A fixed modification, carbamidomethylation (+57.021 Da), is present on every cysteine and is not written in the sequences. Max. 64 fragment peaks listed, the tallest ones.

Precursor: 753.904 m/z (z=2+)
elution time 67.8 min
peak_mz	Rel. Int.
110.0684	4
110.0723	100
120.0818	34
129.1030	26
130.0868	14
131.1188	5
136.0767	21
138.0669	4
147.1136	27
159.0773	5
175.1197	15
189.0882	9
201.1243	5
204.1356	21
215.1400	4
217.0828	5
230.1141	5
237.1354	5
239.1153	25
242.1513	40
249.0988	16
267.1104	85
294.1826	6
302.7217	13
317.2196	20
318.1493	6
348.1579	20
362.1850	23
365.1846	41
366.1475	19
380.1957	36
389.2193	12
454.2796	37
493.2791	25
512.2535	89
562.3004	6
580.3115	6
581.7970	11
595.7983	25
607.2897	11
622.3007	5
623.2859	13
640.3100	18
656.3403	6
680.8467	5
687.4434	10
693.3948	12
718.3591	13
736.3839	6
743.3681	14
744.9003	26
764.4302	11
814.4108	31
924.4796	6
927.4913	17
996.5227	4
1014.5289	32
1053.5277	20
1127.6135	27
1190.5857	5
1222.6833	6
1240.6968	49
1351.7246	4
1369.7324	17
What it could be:
- HELLSLASSN(deam)HLGK (99%)
Monoisotopic mass: 1505.7838 Da; Bonds covered: 12 of 13; Neutral mass: 1505.793 Da; Order taken from the database: S9-N10
Fragment ions:
147.1136 → y1
204.1356 → y2
317.2196 → y3
454.2796 → y4
656.3403 → y6
743.3681 → y7
814.4108 → y8
927.4913 → y9
1014.5289 → y10
1127.6135 → y11
1240.6968 → y12
1369.7324 → y13
267.1104 → b2
380.1957 → b3
493.2791 → b4
580.3115 → b5
693.3948 → b6
764.4302 → b7
1053.5277 → b10
1190.5857 → b11
595.7983 → b11^2
680.8467 → b13^2
129.1030 → y1-H2O
130.0868 → y1-NH3
996.5227 → y10-H2O
1222.6833 → y12-H2O
1351.7246 → y13-H2O
249.0988 → b2-H2O
362.1850 → b3-H2O
562.3004 → b5-H2O
239.1153 → a2
744.9003 → precursor-H2O^2
159.0773 → AS internal
201.1243 → LS internal
110.0723 → immonium H

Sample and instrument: The analysed material came from Homo sapiens. Recorded for this sample: material: saliva; clinical group: healthy; fraction: 5. The proteins were cleaved with trypsin. Fragmentation mode: HCD.